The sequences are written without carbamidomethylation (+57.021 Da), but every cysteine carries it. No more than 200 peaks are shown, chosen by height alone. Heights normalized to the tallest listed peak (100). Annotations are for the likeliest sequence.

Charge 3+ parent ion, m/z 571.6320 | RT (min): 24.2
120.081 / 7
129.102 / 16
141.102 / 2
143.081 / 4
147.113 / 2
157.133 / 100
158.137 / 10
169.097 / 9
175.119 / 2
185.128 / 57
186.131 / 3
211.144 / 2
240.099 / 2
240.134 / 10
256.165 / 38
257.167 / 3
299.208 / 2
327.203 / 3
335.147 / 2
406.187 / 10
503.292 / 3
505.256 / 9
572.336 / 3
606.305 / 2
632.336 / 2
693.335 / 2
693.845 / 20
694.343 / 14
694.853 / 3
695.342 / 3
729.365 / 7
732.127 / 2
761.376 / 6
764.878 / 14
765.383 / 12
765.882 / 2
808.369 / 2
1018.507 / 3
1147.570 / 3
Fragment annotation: 157.13 = a2; 185.13 = b2; 256.17 = b3; 693.85 = y12^2+; 129.10 = y1-H2O; 694.34 = y12^2+ 13C; 764.88 = y14^2+; 765.38 = y14^2+ 13C; 240.13 = int AAP; 158.14 = a2 13C; 169.10 = int AP; 729.37 = y13^2+; 761.38 = y6; 143.08 = int AA; 1018.51 = y8; 327.20 = b4; 503.29 = y4; 1147.57 = y9; 257.17 = b3 13C; 186.13 = b2 13C; 147.11 = y1; 765.88 = y14^2+ 13C2; 632.34 = y5; 141.10 = int AP-CO; 299.21 = a4
First choice: ALAAPAAEEKEEAREK
Posterior probability: 99%
Mods: none
Chemical formula: C72H121N21O27
Theoretical neutral mass: 1711.8741 Da
Share of listed intensity explained: 87%
From protein: Large neutral amino acids transporter small subunit 1 (SLC7A5, Q01650)
Position in protein: 10-25
Taxon: Homo sapiens
Measured neutral mass: 1711.874 Da
Residues whose order the peaks leave open: A1-L2, P5-A7, E9-K10, A13-E15

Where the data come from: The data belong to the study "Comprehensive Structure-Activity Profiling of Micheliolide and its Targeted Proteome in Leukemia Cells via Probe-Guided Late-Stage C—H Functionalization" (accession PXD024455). Sample organism: Homo sapiens. Experimental condition: strain: M9-ENL1; material: cell lysate; extract: neutravidin pull-down with biotinylated micheliolide probe. The proteins had been digested by trypsin. Spectra were acquired by HCD fragmentation; the instrument was Q Exactive Plus.